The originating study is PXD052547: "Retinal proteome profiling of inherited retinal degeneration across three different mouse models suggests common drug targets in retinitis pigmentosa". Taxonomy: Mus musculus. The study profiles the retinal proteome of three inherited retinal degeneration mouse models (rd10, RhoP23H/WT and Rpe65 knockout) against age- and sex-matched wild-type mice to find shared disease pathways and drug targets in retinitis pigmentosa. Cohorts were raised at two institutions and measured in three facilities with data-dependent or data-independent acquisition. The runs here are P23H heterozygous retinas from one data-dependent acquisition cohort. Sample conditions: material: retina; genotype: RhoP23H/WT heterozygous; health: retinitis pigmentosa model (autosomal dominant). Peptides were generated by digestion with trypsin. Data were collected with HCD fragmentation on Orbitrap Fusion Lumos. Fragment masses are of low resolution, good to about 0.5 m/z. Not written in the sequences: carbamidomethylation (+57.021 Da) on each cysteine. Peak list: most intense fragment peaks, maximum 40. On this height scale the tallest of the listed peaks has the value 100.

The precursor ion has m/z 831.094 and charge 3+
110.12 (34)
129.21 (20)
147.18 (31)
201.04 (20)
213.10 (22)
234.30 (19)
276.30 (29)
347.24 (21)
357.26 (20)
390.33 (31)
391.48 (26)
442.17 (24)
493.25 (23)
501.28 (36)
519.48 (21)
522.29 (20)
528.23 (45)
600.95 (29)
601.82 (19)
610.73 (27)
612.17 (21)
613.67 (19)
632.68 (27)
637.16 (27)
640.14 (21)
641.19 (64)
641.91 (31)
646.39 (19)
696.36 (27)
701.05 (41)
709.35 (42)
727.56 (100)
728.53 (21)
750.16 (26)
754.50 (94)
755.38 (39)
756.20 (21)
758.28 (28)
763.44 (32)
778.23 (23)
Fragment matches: y1 147.18, y2 276.30, y3 390.33, y8++ 501.28, y12++ 727.56, y18+++ 701.05, b4 528.23, b5 641.19, b6 754.50, b9++ 519.48, b11++ 632.68, y1-H2O 129.21, a2 234.30, imm H 110.12, b6 iso1 755.38
Peptide matches:
1) NFEHLIPDAPELIHDFLVNEK via the M+1 peak (prob. 75%)
2) NFEHLIPDAPELIHDFLVN(+0.98)EK (prob. 10%)
Deamidation and a 13C precursor both add about 1 Da.